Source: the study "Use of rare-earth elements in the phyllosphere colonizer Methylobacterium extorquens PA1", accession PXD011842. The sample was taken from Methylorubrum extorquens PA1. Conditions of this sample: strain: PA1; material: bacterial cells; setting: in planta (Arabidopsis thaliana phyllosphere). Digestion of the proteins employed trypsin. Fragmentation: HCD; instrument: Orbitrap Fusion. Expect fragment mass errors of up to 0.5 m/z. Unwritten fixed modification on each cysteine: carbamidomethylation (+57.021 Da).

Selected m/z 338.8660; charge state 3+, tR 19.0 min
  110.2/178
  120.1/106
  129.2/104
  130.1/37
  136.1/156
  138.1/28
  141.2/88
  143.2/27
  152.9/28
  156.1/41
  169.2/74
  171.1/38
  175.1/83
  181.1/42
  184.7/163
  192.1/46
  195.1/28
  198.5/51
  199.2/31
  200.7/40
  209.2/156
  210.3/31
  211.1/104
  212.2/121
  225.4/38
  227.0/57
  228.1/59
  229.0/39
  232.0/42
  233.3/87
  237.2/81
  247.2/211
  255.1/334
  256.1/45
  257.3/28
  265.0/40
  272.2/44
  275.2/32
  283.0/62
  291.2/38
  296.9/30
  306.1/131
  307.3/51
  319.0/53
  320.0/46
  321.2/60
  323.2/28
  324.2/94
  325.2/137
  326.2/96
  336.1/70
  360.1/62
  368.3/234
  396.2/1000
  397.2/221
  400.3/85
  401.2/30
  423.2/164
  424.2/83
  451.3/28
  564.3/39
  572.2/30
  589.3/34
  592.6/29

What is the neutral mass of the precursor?
1013.576 Da [(m/z − 1.00728) × 3].

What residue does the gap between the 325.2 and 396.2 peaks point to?
Delta = 71.0; match: alanine (A) (residue mass 71.0).

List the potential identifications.
ARPAPVPAHV [99%]

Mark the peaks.
b2-NH3: 211.1
y4^2: 212.2
b2: 228.1
y2-H2O: 237.2
b5^2: 247.2
y2: 255.1
b3: 325.2
y3: 326.2
b4: 396.2
b4 M+1: 397.2
y4: 423.2

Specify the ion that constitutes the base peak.
It is b4 at m/z 396.2: the first 4 residues (ARPA), charge 1+.

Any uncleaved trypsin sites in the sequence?
None present.

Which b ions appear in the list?
b2, b3, b4 and b5.

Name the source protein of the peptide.
Glycolate oxidase iron-sulfur subunit (KEC54_17440, A0AAX3WA44), residues 456 to 465 (shared; other genes: 1).